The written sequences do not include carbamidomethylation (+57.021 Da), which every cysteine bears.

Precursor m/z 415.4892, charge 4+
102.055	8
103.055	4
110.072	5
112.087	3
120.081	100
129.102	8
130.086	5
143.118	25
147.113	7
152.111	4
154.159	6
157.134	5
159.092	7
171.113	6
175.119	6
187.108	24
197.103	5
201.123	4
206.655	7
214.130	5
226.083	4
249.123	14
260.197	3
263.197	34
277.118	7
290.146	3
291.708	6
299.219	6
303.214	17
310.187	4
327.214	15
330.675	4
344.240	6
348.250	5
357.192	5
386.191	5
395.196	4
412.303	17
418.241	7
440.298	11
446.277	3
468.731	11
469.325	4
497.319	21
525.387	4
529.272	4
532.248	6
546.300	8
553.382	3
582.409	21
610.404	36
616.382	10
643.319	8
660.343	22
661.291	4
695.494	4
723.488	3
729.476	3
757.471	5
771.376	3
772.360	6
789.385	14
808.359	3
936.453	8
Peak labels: 120.08 (Imm-F); 610.40 (b(6)); 143.12 (a(2)); 660.34 (y(5)); 582.41 (a(6)); 412.30 (a(4)); 303.21 (y(2)); 327.21 (b(3)); 789.39 (y(6)); 249.12 (int. FE-28); 468.73 (y(7)^2+); 440.30 (b(4)); 936.45 (y(7)); 129.10 (y(1)-18); 643.32 (y(5)-17); 546.30 (y(4)); 102.06 (Imm-E); 277.12 (int. FE); 418.24 (y(3)); 147.11 (y(1)); 299.22 (a(3)); 171.11 (b(2)); 772.36 (y(6)-17); 130.09 (y(1)-17); 214.13 (int. GR); 386.19 (y(6)-18^2+); 152.11 (y(2)^2+); 695.49 (a(7)); 310.19 (b(3)-17); 525.39 (a(5)); 395.20 (y(6)^2+); 529.27 (y(4)-17); 330.68 (y(5)^2+); 112.09 (Imm-R-17); 553.38 (b(5)); 723.49 (b(7)); 771.38 (y(6)-18)
Call: LGRLLGIFENQDRK - 99%
Modifications: none; Chemical formula: C73H123N23O21; Precursor mass error: +0.8 ppm; Bond coverage: 12 of 13; From protein: Diphosphoinositol polyphosphate phosphohydrolase 2 (Nudt4, Q8R2U6); Residues whose order the peaks leave open: L1-G2

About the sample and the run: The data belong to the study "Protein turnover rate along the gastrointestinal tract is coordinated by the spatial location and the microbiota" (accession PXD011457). The sample material stems from Mus musculus. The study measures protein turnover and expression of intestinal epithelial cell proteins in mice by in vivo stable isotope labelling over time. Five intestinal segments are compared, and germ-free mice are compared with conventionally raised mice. Recorded for this sample: fraction: SAX fraction pH 3. Protein cleavage by trypsin. Fragmented using HCD.